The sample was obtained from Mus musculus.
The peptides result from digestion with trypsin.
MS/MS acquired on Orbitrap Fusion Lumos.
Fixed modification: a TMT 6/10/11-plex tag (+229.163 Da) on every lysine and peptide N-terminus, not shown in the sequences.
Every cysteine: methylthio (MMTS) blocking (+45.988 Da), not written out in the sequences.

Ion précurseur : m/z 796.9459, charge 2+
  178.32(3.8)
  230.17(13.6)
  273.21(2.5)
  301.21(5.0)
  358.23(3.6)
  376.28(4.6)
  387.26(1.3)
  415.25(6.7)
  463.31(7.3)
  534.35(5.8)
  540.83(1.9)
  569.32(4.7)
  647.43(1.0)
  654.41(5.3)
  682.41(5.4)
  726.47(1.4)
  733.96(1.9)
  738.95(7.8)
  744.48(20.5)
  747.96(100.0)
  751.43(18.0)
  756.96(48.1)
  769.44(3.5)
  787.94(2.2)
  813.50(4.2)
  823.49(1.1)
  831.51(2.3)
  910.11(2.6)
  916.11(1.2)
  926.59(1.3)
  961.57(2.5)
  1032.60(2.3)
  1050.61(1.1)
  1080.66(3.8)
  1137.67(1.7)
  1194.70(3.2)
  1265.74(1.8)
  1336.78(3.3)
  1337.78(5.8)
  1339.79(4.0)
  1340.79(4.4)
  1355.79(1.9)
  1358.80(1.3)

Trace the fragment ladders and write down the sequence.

Neutral precursor mass: 1591.877 Da, from m/z 796.9459 at charge 2+.

y ions, from the C-terminus, starting at water plus a proton (19.018):
y1 376.28: +357.26 = K(+229.16)
y2 463.31: +87.03 = S
y3 534.35: +71.04 = A
y4 647.43: +113.08 = L/I
y5 744.48: +97.05 = P
Spacing between the final y ion and MH+: 848.40 = a stretch of undetermined residues

b ions: N-terminus first, starting mass one proton (1.007):
b1 301.21: +300.20 = A with the terminal +229.16
b2 358.23: +57.02 = G
b3 415.25: +57.02 = G
b5 569.32: +154.07 = a gap that may be G + P (this step gives no order)
b6 682.41: +113.09 = L/I

Joining the ladders at b 682.41 and y 744.48: 167.00 = S(+79.97)

What the steps support is AGG[154.07 Da]LS(+79.97)PLASK; they leave the rest open. I and L are not distinguished.

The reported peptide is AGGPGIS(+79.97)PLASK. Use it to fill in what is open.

The gap of 154.07 is PG, calculated 154.074.
Total: 1591.874 Da calculated, 1591.877 Da from the precursor.

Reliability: firm, 99%
Fragment matches: 230.17 whole tag, 273.21 a1+, 301.21 b1+, 358.23 b2+, 376.28 y1+, 387.26 a3+, 415.25 b3+, 463.31 y2+, 534.35 y3+, 540.83 y9-H3PO4++, 569.32 b5+, 647.43 y4+, 654.41 a6+, 682.41 b6+, 726.47 y5-H2O+, 744.48 y5+, 747.96 precursor-H3PO4++, 751.43 b7-H3PO4+, 787.94 precursor-H2O++, 813.50 y6-H3PO4+, 926.59 y7-H3PO4+, 961.57 b9-H3PO4+, 1032.60 b10-H3PO4+, 1080.66 y9-H3PO4+, 1194.70 y11-H3PO4+